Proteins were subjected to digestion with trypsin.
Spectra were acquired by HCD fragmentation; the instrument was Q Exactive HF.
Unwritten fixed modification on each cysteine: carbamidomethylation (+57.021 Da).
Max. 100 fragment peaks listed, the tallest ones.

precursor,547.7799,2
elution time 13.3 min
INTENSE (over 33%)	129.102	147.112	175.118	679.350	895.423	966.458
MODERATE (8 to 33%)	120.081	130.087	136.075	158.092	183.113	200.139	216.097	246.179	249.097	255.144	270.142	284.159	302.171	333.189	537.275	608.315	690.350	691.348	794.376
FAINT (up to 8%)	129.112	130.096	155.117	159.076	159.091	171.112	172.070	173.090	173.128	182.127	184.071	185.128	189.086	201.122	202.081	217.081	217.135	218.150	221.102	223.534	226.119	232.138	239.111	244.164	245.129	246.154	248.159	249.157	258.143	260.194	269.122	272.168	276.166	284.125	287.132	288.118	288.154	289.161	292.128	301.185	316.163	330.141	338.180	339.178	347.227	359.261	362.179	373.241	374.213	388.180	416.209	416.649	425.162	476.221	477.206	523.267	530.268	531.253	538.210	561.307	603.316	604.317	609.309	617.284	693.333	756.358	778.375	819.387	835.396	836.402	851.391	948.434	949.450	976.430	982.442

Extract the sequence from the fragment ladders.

Precursor at m/z 547.7799 and 2+, hence neutral mass 1093.545 Da.

y series (read from the C-terminus; start 19.018, water plus a proton):
y1 175.118: +156.100 = R
y2 246.154: +71.036 = A
y3 374.213: +128.059 = Q
y4 537.275: +163.062 = Y
y5 608.315: +71.040 = A
y6 679.350: +71.035 = A
y7 794.376: +115.026 = D
y8 895.423: +101.047 = T
y9 966.458: +71.035 = A
From the end of the y ladder to the whole peptide (MH+): 128.09 = K

Here is the b series, read from the N-terminus and starting from a proton (1.007):
b2 200.139: +199.132 = a gap that fits A + K (order open)
b3 301.185: +101.046 = T
b4 416.209: +115.024 = D

The peptide in the match is KATDAAYQAR, at 1093.552 Da by calculation.

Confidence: 0.99
Assigned peaks: R immonium 129.112, Y immonium 136.075, y(1)-NH3 158.092, y(1) 175.118, b(2)-H2O 182.127, b(2)-NH3 183.113, b(2) 200.139, y(2) 246.154, b(3)-NH3 284.159, internal ATD 288.118, b(3) 301.185, y(3) 374.213, b(4) 416.209, y(4) 537.275, y(5) 608.315, y(6) 679.350, y(7) 794.376, y(8) 895.423, y(9) 966.458